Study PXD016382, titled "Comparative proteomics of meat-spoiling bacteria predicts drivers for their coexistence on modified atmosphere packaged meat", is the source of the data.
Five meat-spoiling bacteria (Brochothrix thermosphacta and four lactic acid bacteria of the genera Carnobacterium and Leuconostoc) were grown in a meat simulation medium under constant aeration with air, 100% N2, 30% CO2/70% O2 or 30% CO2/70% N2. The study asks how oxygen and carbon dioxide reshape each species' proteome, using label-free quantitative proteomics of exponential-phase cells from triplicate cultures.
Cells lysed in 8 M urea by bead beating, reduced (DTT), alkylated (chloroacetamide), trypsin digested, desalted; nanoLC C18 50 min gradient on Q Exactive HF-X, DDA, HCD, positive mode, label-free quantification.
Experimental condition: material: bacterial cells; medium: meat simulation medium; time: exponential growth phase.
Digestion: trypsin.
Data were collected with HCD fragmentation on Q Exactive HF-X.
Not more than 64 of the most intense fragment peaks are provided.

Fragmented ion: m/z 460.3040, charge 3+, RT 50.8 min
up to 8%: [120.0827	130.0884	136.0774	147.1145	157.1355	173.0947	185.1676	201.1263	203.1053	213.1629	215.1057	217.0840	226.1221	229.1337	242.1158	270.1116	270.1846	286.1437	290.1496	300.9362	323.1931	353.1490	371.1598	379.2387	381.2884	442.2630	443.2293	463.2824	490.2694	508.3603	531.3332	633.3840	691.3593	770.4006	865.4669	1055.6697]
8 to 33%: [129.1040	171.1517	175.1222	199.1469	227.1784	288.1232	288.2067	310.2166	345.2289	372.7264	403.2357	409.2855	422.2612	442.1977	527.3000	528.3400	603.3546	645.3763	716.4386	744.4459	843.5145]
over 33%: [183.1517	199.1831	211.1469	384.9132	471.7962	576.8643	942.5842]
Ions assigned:
- y1+, 175.1222
- y2+, 290.1496
- y3+, 403.2357
- y4+, 531.3332
- y5+, 645.3763
- y5++, 323.1931
- y6+, 744.4459
- y6++, 372.7264
- y7+, 843.5145
- y7++, 422.2612
- y8+, 942.5842
- y8++, 471.7962
- y9+, 1055.6697
- y9++, 528.3400
- y10++, 576.8643
- y10+++, 384.9132
- b2+, 227.1784
- y8-NH3++, 463.2824
- a2+, 199.1831
- VV-CO internal, 171.1517
- IP-CO internal, 183.1517
- IV-CO internal, 185.1676
- VV internal, 199.1469
- IP internal, 211.1469
- IV internal, 213.1629
- PIV internal, 310.2166
- PIVV internal, 409.2855
Proposed peptide: LIPIVVVNKIDR (99%)
Mods: none